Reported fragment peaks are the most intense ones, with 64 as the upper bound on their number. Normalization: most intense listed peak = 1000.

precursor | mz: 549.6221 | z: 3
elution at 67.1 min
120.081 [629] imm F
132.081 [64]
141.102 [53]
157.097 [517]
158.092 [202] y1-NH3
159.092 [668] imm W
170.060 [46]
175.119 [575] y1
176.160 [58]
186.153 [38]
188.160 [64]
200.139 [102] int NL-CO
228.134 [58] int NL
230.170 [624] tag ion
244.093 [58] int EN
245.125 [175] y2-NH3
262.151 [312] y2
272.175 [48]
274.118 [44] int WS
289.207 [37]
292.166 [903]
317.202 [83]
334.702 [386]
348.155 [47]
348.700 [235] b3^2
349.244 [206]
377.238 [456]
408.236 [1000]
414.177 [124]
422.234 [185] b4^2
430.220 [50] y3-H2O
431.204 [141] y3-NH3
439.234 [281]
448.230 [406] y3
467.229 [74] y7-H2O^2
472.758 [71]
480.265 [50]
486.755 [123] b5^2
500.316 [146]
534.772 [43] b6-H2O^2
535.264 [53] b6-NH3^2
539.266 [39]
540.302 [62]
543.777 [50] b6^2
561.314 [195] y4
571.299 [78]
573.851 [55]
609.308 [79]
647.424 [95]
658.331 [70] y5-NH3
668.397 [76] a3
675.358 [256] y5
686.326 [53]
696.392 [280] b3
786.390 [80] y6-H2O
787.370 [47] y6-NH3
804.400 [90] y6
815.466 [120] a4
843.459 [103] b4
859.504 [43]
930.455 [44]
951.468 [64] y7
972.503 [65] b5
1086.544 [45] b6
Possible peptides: {"(+229.16)-RFYFENLWSR": 0.90}
Mods: a TMT 6/10/11-plex tag on the N-terminus | Molecular formula: C76[13C]4H112N19[15N]O18 | Mass error: -7.5 ppm | Share of listed intensity explained: 55% | Cleavages seen: 7 of 9 | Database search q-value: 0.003 | Protein match: Calcium/calmodulin-dependent protein kinase type II subunit alpha (Camk2a, P11798) | Species: Mus musculus | Precursor neutral mass: 1645.844 Da | Residues whose order the peaks leave open: R1-Y3

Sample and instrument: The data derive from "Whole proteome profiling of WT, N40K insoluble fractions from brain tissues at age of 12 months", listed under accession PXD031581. The sample derives from Mus musculus. Conditions of this sample: run type: fraction series; material: hippocampus; time: 12 months of age; extract: RIPA-insoluble fraction (8 M urea, 2% SDS); tmt mix: wild type and N40K transgenic; fraction: 36. Protease for the digest: trypsin. The peptide ions were fragmented by HCD; the mass spectrometer was Q Exactive HF.